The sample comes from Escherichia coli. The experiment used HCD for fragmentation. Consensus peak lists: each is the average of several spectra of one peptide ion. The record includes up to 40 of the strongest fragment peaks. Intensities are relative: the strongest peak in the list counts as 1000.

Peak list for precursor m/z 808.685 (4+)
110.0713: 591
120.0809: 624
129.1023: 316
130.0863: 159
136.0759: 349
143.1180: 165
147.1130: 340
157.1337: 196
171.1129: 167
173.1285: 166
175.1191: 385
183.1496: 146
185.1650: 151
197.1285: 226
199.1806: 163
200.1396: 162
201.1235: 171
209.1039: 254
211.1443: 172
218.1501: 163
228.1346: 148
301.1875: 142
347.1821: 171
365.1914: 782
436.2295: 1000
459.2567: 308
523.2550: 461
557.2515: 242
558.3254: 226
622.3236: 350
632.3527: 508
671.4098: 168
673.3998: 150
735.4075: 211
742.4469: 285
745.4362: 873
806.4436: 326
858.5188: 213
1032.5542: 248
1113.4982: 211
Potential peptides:
  NLHAPVIIAGTPGTFTHAGTENLLALVSAM(ox)AK	0.90
Modified residues: oxidation on M30; Molecular formula: C144H235N39O43S; Calculated monoisotopic mass: 3230.7122 Da; Backbone bonds with an ion: 12 of 31; Protein: D-tagatose-1,6-bisphosphate aldolase subunit GatY (gatY, P0C8J6)
Peaks accounted for:
110.0713: 591 imm(H)
120.0809: 624 imm(F)
129.1023: 316 y1-H2O
130.0863: 159 y1-NH3
136.0759: 349 ?
143.1180: 165 ?
147.1130: 340 y1
157.1337: 196 ?
171.1129: 167 ?
173.1285: 166 ?
175.1191: 385 ?
183.1496: 146 ?
185.1650: 151 ?
197.1285: 226 internal-PV
199.1806: 163 ?
200.1396: 162 a2
201.1235: 171 y2-NH3
209.1039: 254 internal-HA
211.1443: 172 ?
218.1501: 163 y2
228.1346: 148 b2
301.1875: 142 y3-CH4SO
347.1821: 171 b3-H2O
365.1914: 782 b3
436.2295: 1000 b4
459.2567: 308 y5-CH4SO
523.2550: 461 y5
557.2515: 242 ?
558.3254: 226 y6-CH4SO
622.3236: 350 y6
632.3527: 508 b6
671.4098: 168 y7-CH4SO
673.3998: 150 ?
735.4075: 211 y7
742.4469: 285 y8-CH4SO
745.4362: 873 b7
806.4436: 326 y8
858.5188: 213 b8
1032.5542: 248 ?
1113.4982: 211 ?